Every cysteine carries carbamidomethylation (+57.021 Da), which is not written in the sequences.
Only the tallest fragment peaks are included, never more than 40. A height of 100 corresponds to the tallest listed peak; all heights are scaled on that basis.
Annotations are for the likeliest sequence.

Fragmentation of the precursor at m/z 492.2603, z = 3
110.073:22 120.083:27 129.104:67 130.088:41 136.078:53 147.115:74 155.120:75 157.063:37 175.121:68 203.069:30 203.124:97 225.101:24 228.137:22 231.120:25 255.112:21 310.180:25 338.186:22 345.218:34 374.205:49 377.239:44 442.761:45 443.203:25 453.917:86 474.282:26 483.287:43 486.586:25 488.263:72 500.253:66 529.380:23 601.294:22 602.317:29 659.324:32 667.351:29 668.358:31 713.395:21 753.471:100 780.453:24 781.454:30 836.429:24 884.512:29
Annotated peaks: 175.121 is y1 | 255.112 is b2-17 | 374.205 is y6^2 | 453.917 is y11^3 | 486.586 is precursor-17^3 | 488.263 is y8^2 | 500.253 is b4 | 601.294 is b10^2 | 602.317 is y10^2
Suggested sequence: DRLDLDRDAMVR [0.90]
Calculated monoisotopic mass: 1473.7358 Da
Precursor error: +15.8 ppm
Share of listed intensity explained: 27%
Cleavages seen: 6 of 11
Protein: L-serine dehydratase (sdaAA, A0AAW9K9X0)

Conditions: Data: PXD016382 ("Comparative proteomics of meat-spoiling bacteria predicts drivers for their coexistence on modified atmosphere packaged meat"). Digested with trypsin. Instrument: Q Exactive HF-X, HCD.